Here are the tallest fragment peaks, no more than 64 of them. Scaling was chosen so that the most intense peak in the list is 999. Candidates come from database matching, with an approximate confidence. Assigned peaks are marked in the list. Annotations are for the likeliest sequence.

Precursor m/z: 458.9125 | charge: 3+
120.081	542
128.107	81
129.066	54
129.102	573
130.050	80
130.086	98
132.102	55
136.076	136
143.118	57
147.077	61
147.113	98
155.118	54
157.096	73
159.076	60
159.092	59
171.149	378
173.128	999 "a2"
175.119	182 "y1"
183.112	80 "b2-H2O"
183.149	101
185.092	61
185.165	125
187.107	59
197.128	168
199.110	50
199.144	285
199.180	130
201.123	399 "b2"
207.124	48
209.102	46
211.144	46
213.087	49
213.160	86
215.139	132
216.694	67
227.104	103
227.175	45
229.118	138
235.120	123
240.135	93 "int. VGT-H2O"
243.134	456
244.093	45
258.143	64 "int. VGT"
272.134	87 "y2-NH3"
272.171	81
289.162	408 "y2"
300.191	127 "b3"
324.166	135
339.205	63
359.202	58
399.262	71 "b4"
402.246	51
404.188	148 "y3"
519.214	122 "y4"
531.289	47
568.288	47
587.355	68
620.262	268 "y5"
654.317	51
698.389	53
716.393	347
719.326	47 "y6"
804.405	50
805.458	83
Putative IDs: {"TVVVVGTVTDDNR": "99%"}
Formula: C57H99N17O22 | Monoisotopic mass: 1373.7151 Da | Share of listed intensity explained: 34% | Measured neutral mass: 1373.716 Da | Residues whose order the peaks leave open: T1-V2, V5-T7

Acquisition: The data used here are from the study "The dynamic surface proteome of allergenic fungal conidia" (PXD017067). Conditions of this sample: organism: Alternaria alternata; material: resting conidia. The protease used was trypsin. Mass spectrometer: Q Exactive.